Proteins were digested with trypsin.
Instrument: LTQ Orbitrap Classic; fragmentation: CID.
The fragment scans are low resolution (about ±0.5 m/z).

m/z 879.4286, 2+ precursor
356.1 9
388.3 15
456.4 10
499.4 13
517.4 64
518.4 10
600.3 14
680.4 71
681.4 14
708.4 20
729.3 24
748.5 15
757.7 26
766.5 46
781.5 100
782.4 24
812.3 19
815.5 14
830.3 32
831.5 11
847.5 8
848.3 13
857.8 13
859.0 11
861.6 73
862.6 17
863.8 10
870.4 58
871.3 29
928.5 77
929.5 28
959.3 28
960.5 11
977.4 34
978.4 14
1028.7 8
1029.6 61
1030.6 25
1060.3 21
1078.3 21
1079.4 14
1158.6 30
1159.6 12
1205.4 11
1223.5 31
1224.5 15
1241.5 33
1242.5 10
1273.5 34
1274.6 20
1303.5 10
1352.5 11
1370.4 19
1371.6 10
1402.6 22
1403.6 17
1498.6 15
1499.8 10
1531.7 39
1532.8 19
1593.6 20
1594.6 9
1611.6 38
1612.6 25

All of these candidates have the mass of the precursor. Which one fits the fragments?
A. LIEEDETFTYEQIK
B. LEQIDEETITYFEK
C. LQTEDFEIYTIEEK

Which one? A, LIEEDETFTYEQIK. Matching the b and y ions to the spectrum gives 21 for A, 5 for B and 5 for C.

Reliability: 0.99
Peak identities: 781.5 -> y6; 928.5 -> y7; 680.4 -> y5; 517.4 -> y4; 1029.6 -> y8; 870.4 -> precursor-H2O²⁺; 766.5 -> y12²⁺; 1531.7 -> y12; 1611.6 -> b13; 977.4 -> b8; 1273.5 -> y10; 1241.5 -> b10; 830.3 -> b7; 1223.5 -> b10-H2O; 1158.6 -> y9; 959.3 -> b8-H2O; 929.5 -> y7 iso1; 1030.6 -> y8 iso1; 1612.6 -> b13 iso1; 729.3 -> b6; 782.4 -> y6 iso1; 1402.6 -> y11; 1078.3 -> b9; 1274.6 -> y10 iso1; 1593.6 -> b13-H2O; 1532.8 -> y12 iso1; 812.3 -> b7-H2O; 1370.4 -> b11; 1403.6 -> y11 iso1; 1498.6 -> b12; 388.3 -> y3; 1224.5 -> b10-H2O iso1; 978.4 -> b8 iso1; 600.3 -> b5; 1079.4 -> b9 iso1; 681.4 -> y5 iso1; 1159.6 -> y9 iso1; 1352.5 -> b11-H2O; 518.4 -> y4 iso1; 1371.6 -> b11 iso1; 1499.8 -> b12 iso1; 1242.5 -> b10 iso1; 1594.6 -> b13-H2O iso1; 356.1 -> b3